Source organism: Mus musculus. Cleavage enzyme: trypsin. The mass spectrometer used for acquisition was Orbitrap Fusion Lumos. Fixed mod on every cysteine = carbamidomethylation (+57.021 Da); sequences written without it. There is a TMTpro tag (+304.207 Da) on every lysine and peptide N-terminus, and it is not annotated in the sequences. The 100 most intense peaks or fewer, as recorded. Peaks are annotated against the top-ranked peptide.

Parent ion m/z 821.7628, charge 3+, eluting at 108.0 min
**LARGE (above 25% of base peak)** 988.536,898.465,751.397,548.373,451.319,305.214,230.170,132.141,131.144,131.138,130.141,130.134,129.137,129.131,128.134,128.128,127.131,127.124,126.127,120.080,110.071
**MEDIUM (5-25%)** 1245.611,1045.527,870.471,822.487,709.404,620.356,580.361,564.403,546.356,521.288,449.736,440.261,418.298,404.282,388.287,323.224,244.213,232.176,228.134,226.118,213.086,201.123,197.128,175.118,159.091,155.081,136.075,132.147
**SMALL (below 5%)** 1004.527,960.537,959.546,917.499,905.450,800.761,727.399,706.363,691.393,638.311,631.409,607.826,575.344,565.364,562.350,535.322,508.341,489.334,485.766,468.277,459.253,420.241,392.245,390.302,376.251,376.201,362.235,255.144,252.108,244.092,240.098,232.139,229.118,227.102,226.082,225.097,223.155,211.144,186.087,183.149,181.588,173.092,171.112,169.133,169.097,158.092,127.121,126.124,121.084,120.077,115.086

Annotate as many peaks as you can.
y1 +K at 451.319, y2 +E at 580.361, y3 +E at 709.404, y5 +HL at 959.546, b1 +S at 392.245, b2 +E at 521.288, b3 +V at 620.356, b4 +M at 751.397, b5 +F at 898.465, b6 +F at 1045.527, b8 +AE at 1245.611, y2-H2O at 562.350, y3-H2O at 691.393, a5 at 870.471, imm H at 110.071, imm F at 120.080, cleaved tag at 305.214, reporter ion at 126.124, reporter ion at 126.127, reporter ion at 127.121, reporter ion at 127.124, reporter ion at 127.131, reporter ion at 128.128, reporter ion at 128.134, reporter ion at 129.131, reporter ion at 129.137, reporter ion at 130.134, reporter ion at 130.141, reporter ion at 131.138, reporter ion at 131.144, reporter ion at 132.141, reporter ion at 132.147, imm F 13C at 121.084

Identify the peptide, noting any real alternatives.
* SEVMFFAEATSHLEEK (prob. 0.99)